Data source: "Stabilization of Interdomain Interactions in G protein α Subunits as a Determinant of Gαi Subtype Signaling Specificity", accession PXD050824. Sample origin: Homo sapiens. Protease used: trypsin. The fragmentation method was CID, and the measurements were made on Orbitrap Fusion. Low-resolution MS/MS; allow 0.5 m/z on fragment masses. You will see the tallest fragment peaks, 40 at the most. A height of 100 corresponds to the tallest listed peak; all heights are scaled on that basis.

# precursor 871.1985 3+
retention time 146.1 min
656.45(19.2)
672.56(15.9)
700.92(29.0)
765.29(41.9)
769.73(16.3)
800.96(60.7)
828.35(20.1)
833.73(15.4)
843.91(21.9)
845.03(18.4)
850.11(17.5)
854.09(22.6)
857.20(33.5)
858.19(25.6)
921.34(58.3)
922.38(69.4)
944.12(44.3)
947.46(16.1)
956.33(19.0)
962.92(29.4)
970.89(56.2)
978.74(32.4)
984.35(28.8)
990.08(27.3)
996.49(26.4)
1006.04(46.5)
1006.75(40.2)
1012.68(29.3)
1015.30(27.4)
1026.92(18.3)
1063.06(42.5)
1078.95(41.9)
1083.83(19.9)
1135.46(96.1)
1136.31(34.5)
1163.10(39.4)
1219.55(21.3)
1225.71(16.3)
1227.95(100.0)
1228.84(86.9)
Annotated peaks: y6 = 672.56 | y9 +IQV = 1012.68 | y10 +A = 1083.83 | y13(2+) +K[TMT6plex]EE = 850.11 | y15(2+) +SG = 922.38 | y16(2+) +L = 978.74 | y18(2+) +SL = 1078.95 | y19(2+) +I = 1135.46 | b4 = 656.45 | b5 +L = 769.73 | b10(2+) = 765.29 | b11(2+) +A = 800.96 | b12(2+) +I = 857.20 | b13(2+) +Q = 921.34 | b14(2+) +V = 970.89 | b15(2+) +A = 1006.04 | b16(2+) +I = 1063.06 | b18(2+) +AE = 1163.10 | b19(2+) +L = 1219.55
Proposed sequence: [TMT6plex]-IISLLSGK[TMT6plex]EEAIQVAIAELR
Probability correct: 0.99
Mods: a TMT 6/10/11-plex tag on the N-terminus and a TMT 6/10/11-plex tag on K8
Calculated mass: 2610.5726 Da
Precursor mass error: +0.4 ppm
Bond coverage: 14 of 19
From protein: Golgin subfamily B member 1 (GOLGB1, Q14789)
Location: 2384-2403
Taxon: Homo sapiens
Precursor neutral mass: 2610.574 Da
Order taken from the database: S3-L4, S6-G7, K8-E10, A17-E18